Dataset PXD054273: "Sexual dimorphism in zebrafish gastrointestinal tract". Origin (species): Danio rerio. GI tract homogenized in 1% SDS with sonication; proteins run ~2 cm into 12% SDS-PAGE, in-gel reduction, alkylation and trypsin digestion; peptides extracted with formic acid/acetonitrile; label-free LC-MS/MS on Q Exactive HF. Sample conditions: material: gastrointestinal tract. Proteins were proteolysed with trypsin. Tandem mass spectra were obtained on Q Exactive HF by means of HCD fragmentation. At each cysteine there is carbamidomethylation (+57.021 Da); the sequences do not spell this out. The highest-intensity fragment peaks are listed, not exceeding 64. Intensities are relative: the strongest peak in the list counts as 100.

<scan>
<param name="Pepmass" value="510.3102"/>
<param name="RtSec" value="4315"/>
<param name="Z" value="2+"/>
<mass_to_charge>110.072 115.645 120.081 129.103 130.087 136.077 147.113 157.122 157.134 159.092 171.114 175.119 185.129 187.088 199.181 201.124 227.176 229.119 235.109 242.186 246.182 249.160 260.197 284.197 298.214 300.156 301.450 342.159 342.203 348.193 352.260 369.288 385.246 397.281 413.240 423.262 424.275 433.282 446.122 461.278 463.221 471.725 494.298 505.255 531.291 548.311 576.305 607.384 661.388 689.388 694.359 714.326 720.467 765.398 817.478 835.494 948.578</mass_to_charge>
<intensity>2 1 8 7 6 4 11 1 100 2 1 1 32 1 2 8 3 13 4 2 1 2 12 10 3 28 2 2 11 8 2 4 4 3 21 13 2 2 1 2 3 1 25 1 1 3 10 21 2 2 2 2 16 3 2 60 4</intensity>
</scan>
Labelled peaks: 129.103 -> y_1-H2O, 130.087 -> y_1-NH3, 136.077 -> immonium Y, 147.113 -> y_1, 157.134 -> a_2, 185.129 -> b_2, 199.181 -> int(LI-CO), 201.124 -> int(LD-CO), 227.176 -> int(LI), 229.119 -> int(LD), 235.109 -> int(AY), 242.186 -> y_2-H2O, 260.197 -> y_2, 298.214 -> int(LIA), 300.156 -> b_3, 342.203 -> int(LDL), 348.193 -> int(IAY), 385.246 -> a_4, 413.240 -> b_4, 423.262 -> y_3, 461.278 -> int(LIAY), 494.298 -> y_4, 607.384 -> y_5, 720.467 -> y_6, 817.478 -> y_7-H2O, 835.494 -> y_7, 948.578 -> y_8
Likeliest peptide: ALDLIAYLK
P(correct): 99%
Calculated mass: 1018.6063 Da | Precursor mass error: -0.4 ppm | Bond coverage: 8 of 8 | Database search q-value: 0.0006 | Source protein: Aminopeptidase (erap2, B1H1J0) | Protein positions: 654-662 | Precursor neutral mass: 1018.606 Da | Order not shown by the fragments: none